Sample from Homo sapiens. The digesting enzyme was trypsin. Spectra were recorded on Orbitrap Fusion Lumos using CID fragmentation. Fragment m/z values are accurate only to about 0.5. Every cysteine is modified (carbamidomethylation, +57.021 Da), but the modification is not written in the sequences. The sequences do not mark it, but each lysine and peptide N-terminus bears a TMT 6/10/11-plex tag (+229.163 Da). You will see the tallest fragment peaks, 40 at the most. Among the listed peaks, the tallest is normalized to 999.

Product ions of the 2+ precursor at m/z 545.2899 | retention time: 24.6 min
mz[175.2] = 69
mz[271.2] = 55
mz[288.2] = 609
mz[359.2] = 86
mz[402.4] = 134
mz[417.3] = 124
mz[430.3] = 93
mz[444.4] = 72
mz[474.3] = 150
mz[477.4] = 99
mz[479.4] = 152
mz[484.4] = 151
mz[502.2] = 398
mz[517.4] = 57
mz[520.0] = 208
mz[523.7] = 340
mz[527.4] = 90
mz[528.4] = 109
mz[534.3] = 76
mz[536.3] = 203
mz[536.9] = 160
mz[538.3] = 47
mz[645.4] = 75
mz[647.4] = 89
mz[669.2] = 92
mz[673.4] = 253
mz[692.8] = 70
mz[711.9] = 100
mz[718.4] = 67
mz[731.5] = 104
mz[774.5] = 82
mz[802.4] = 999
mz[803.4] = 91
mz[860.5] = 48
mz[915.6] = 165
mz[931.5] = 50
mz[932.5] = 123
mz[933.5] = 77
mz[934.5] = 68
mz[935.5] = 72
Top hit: EANEELR (90%)
Mass error: -1.1 ppm; Share of listed intensity explained: 55%; Cleavages seen: 5 of 6; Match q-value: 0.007; Observed mass: 1088.565 Da; Order taken from the database: N3-E4
Peak identities:
- y1, 175.2
- y2, 288.2
- y3, 417.3
- y6, 731.5
- b1, 359.2
- b2, 430.3
- b4, 673.4
- b5, 802.4
- b6, 915.6
- y2-NH3, 271.2
- y4-H2O, 528.4
- b3-NH3, 527.4
- a2, 402.4
- a4, 645.4
- a5, 774.5
- prec-H2O²⁺, 536.3
- b5 13C, 803.4